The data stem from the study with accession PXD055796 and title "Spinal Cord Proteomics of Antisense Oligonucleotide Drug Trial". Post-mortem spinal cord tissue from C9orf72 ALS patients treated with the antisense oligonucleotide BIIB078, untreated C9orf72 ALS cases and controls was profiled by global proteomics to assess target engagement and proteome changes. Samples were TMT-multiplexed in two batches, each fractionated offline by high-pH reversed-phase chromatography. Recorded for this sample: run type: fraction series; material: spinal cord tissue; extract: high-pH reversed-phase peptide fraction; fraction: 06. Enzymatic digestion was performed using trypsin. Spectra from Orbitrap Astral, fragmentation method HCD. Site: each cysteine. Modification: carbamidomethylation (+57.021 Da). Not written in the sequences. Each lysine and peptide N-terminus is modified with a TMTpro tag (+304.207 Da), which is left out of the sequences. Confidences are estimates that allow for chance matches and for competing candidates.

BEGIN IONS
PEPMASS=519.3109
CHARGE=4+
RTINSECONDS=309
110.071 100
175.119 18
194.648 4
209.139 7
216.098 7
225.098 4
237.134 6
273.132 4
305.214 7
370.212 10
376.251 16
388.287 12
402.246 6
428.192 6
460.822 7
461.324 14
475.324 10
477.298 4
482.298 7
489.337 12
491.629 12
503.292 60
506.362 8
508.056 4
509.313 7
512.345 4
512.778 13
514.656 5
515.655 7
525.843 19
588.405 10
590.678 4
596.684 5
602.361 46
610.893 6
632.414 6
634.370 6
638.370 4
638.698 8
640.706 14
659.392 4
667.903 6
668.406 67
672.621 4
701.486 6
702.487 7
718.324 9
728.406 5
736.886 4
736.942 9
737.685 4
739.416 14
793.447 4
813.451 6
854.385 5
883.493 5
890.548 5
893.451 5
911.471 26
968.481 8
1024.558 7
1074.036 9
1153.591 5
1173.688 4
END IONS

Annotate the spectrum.
mz,ion
175.119,y1
402.246,y3
503.292,y4
602.361,y5
739.416,y6
370.212,y6 2+
911.471,y8
1024.558,y9
512.778,y9 2+
1153.591,y10
793.447,y11 2+
376.251,b1
489.337,b2
461.324,b3 2+
525.843,b4 2+
610.893,b6 2+
668.406,b7 2+
736.942,b8 2+
491.629,b8 3+
893.451,y8-H2O
209.139,internal-HV-CO
216.098,internal-TN
237.134,internal-HV
110.071,imm(H)
305.214,intact tag

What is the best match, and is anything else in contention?
AIKELGDHVTNLR
Confidence in the match: 99%

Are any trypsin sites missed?
The number of missed sites is 1: after K3.

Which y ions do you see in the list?
y1, y3, y4, y5, y6, y8, y9, y10 and y11.

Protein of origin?
Ferritin heavy chain (FTH1, P02794), residues 145 to 157.